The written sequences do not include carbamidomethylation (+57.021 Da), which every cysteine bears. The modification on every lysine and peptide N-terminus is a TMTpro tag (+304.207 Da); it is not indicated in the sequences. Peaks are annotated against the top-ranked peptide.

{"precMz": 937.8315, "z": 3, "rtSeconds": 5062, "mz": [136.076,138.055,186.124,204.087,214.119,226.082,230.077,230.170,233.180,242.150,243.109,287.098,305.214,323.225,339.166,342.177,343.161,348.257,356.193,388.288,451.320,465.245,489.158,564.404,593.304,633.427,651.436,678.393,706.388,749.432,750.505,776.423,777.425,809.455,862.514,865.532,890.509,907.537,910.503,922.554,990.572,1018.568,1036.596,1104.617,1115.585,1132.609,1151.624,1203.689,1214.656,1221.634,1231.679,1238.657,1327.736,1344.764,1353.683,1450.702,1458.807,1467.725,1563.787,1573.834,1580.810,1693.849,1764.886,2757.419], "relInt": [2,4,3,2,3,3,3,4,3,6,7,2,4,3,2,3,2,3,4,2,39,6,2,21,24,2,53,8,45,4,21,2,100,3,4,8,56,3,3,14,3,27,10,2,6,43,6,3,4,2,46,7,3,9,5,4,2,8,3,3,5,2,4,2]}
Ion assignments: y1 at 451.320, y2 at 564.404, y3 at 651.436, y4 at 750.505, y5 at 865.532, y6 at 922.554, y7 at 1036.596, y8 at 1151.624, y9 at 1238.657, y10 at 1353.683, y11 at 1467.725, y12 at 1580.810, b1 at 465.245, b2 at 593.304, b3 at 706.388, b4 at 777.425, b5 at 890.509, b6 at 1018.568, b7 at 1132.609, b8 at 1231.679, b9 at 1344.764, b10 at 1458.807, b11 at 1573.834, y3-H2O at 633.427, y9-NH3 at 1221.634, y11-NH3 at 1450.702, y12-NH3 at 1563.787, b7-NH3 at 1115.585, b8-NH3 at 1214.656, b9-NH3 at 1327.736, a3 at 678.393, a4 at 749.432, a5 at 862.514, a6 at 990.572, a7 at 1104.617, a8 at 1203.689, internal NV-CO at 186.124, internal NV at 214.119, internal ND at 230.077, internal QL at 242.150, internal QN at 243.109, internal DNG at 287.098, internal QNV at 342.177, internal LND at 343.161, internal LQN at 356.193, whole tag at 305.214
Peptide candidates:
1) CQLALQNVLNDSDNGDVSLK - 99%
Elemental formula: C106[13C]14H201N29[15N]4O41S
Mass error: -0.1 ppm
Share of listed intensity explained: 92%
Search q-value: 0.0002
Organism: Rattus norvegicus
Neutral mass: 2810.473 Da
Residues the ladder does not order: none

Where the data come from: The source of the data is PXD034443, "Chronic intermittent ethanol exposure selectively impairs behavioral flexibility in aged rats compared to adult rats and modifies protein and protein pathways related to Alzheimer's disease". Sample source (organism): Rattus norvegicus. Sample conditions: material: hippocampus; time: aged (70 weeks old at start); tmt mix: ethanol gavage and water gavage rats; fraction: 1. The proteins underwent trypsin digestion. Acquisition was done on Q Exactive HF.